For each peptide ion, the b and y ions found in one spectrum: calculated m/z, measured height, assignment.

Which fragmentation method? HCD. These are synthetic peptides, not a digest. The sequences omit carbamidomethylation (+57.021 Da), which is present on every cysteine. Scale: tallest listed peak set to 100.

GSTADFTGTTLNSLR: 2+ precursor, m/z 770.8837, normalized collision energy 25
145.061	2% b2
175.119	16% y1
246.108	12% b3
288.203	10% y2
317.146	21% b4
375.235	21% y3
432.173	33% b5
481.767	2% y9^2
489.278	34% y4
555.301	6% y10^2
579.241	29% b6
602.362	20% y5
612.815	2% y11^2
648.333	5% y12^2
680.289	22% b7
698.857	9% y13^2
703.410	32% y6
737.310	4% b8
742.373	1% y14^2
804.457	23% y7
838.358	4% b9
861.479	100% y8
939.405	1% b10
962.527	83% y9
1052.490	1% b11
1109.595	39% y10
1166.532	1% b12
1224.622	39% y11
1253.564	1% b13
1295.659	10% y12
1366.649	1% b14
1396.707	1% y13

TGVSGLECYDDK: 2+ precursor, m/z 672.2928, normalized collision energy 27
147.113	20% y1
159.076	39% b2
258.145	43% b3
262.140	16% y2
345.177	14% b4
377.167	11% y3
402.198	9% b5
515.282	10% b6
540.230	8% y4
543.724	14% y9^2
593.258	10% y10^2
644.325	12% b7
700.261	17% y5
804.356	6% b8
829.303	32% y6
942.387	15% y7
999.409	49% y8
1086.441	100% y9
1185.509	6% y10

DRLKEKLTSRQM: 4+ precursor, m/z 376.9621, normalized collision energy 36
150.058	37% y1
257.161	3% b4^2
272.135	79% b2
278.117	4% y2
295.184	11% b7^3
311.652	2% y5^2
321.682	20% b5^2
328.866	4% b8^3
385.219	31% b3
385.730	100% b6^2
409.910	53% b10^3
432.242	8% y7^2
434.218	21% y3
442.272	43% b7^2
452.597	28% b11^3
492.795	6% b8^2
496.763	2% y8^2
513.314	37% b4
521.250	83% y4
536.311	3% b9^2
560.811	3% y9^2
614.362	20% b10^2
622.298	43% y5
642.357	32% b5
735.382	12% y6
770.452	9% b6
883.536	1% b7

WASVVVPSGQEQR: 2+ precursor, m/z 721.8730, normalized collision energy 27
175.119	1% y1
258.124	12% b2
303.178	2% y2
345.156	10% b3
401.196	4% y7^2
432.220	1% y3
444.224	6% b4
450.730	2% y8^2
500.265	1% y9^2
543.293	13% b5
560.279	1% y4
593.315	1% y11^2
617.300	1% y5
642.361	5% b6
704.332	3% y6
739.414	1% b7
801.385	100% y7
900.453	33% y8
999.522	25% y9
1098.590	5% y10
1185.622	12% y11
1256.659	2% y12

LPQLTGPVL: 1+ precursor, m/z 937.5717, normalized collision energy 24
211.144	3% b2
231.170	1% y2
328.223	9% y3
339.203	27% b3
385.245	10% y4
452.287	53% b4
486.292	25% y5
553.334	99% b5
599.376	26% y6
610.356	77% b6
707.409	4% b7
727.435	20% y7
806.477	100% b8
824.488	26% y8

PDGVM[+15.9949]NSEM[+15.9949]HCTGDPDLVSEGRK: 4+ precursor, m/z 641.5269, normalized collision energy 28
213.087	22% b2
270.108	4% b3
288.659	12% y5^2
338.193	15% y6^2
360.235	9% y3
369.177	5% b4
394.735	14% y7^2
489.278	13% y4
500.775	39% y9^2
524.247	7% y14^3
558.288	3% y10^2
565.716	5% b10^2
573.259	9% y15^3
576.310	100% y5
645.731	3% b11^2
675.378	29% y6
683.298	6% y18^3
717.338	7% y13^2
732.310	14% y19^3
782.279	55% b14^2
784.340	15% y21^3
785.868	6% y14^2
788.462	5% y7
822.682	8% y22^3
846.330	5% b8
888.319	89% b16^2
944.861	37% b17^2
994.395	4% b18^2
1000.542	5% y9

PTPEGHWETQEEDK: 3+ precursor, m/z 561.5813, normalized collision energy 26
147.113	2% y1
199.108	21% b2
262.140	4% y2
310.145	2% b6^2
391.182	1% y3
403.185	1% b7^2
467.706	1% b8^2
520.225	1% y4
532.730	1% y8^2
601.260	1% y9^2
619.283	2% b6
629.770	5% y10^2
646.781	1% b11^2
648.284	1% y5
694.292	3% y11^2
711.302	1% b12^2
742.818	100% y12^2
768.815	1% b13^2
793.342	12% y13^2
805.363	1% b7
878.374	4% y7
1064.453	4% y8
1201.512	1% y9
1258.533	1% y10
1387.576	1% y11

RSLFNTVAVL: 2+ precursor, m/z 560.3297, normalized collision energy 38
132.102	12% y1
231.170	19% y2
244.140	1% b2
302.207	1% y3
309.672	4% b5^2
357.224	9% b3
360.195	20% b6^2
409.730	1% b7^2
504.293	18% b4
618.336	34% b5
719.383	100% b6
818.452	35% b7
889.489	85% b8
988.557	6% b9

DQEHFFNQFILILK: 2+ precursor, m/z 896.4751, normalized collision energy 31
147.113	53% y1
244.093	23% b2
260.197	79% y2
373.135	10% b3
373.281	41% y3
459.691	7% b7^2
486.365	49% y4
510.194	65% b4
523.720	67% b8^2
597.254	100% b9^2
599.449	13% y5
653.796	53% b10^2
657.263	49% b5
746.517	10% y6
766.880	6% b12^2
774.932	14% y12^2
804.331	27% b6
838.962	9% y13^2
874.576	5% y7
918.374	19% b7
988.619	21% y8
1046.433	68% b8
1135.687	51% y9
1193.501	90% b9
1282.756	50% y10
1306.585	72% b10
1419.669	59% b11
1532.753	23% b12
1645.837	3% b13

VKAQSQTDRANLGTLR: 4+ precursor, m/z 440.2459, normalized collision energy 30
144.605	1% y2^2
175.119	14% y1
195.129	2% y3^2
214.137	1% b4^2
223.640	1% y4^2
228.171	10% b2
257.653	4% b5^2
280.182	1% y5^2
288.203	12% y2
299.208	3% b3
321.682	1% b6^2
338.849	1% b9^3
389.251	22% y3
400.542	1% b11^3
427.266	2% b4
446.272	47% y4
450.772	14% y8^2
487.259	1% y13^3
507.770	1% b9^2
508.286	25% y9^2
514.298	3% b5
543.289	7% b10^2
553.636	27% y15^3
558.810	100% y10^2
600.310	24% b11^2
622.839	10% y11^2
642.357	1% b6
656.852	1% b12^2
666.355	10% y12^2
673.399	1% y6
685.363	1% b13^2
730.384	4% y13^2
744.436	2% y7
765.903	5% y14^2
1085.570	1% b10